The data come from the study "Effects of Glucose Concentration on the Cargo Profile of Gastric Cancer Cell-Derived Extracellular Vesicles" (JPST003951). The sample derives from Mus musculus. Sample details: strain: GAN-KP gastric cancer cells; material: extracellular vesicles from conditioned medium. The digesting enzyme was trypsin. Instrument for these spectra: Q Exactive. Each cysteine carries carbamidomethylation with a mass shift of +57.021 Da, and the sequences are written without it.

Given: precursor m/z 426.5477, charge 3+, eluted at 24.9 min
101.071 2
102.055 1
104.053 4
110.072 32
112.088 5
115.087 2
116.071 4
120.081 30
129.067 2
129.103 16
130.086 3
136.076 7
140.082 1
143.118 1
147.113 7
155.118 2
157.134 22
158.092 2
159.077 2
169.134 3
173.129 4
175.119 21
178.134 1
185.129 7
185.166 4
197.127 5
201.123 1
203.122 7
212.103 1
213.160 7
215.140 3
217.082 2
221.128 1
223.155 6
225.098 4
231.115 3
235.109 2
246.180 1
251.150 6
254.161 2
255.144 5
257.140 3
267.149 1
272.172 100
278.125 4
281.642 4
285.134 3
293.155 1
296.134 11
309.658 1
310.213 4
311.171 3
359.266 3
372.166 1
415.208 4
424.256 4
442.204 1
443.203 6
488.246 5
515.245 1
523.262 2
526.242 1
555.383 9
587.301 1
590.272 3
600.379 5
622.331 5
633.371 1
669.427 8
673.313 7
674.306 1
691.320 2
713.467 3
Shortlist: {"ASHFFTVTDPR": "99%"}
Mods: none
Chemical formula: C58H84N16O17
Monoisotopic mass: 1276.6200 Da
Precursor mass error: +1.0 ppm
Intensity explained: 57%
Bond coverage: 8 of 10
From protein: Sideroflexin-1 (Sfxn1, Q99JR1)
Species: Mus musculus
Neutral mass: 1276.621 Da
Order taken from the database: A1-S2, T8-D9
Identified fragments: 175.119 [y1]; 272.172 [y2]; 488.246 [y4]; 159.077 [b2]; 296.134 [b3]; 443.203 [b4]; 590.272 [b5]; 691.320 [b6]; 158.092 [y1-NH3]; 254.161 [y2-H2O]; 255.144 [y2-NH3]; 278.125 [b3-H2O]; 673.313 [b6-H2O]; 415.208 [a4]; 173.129 [int TV-CO]; 201.123 [int TV]; 217.082 [int TD]; 225.098 [int SH]; 257.140 [int HF-CO]; 285.134 [int HF]; 372.166 [int SHF]; 110.072 [Imm-H]; 112.088 [Imm-R-NH3]; 120.081 [Imm-F]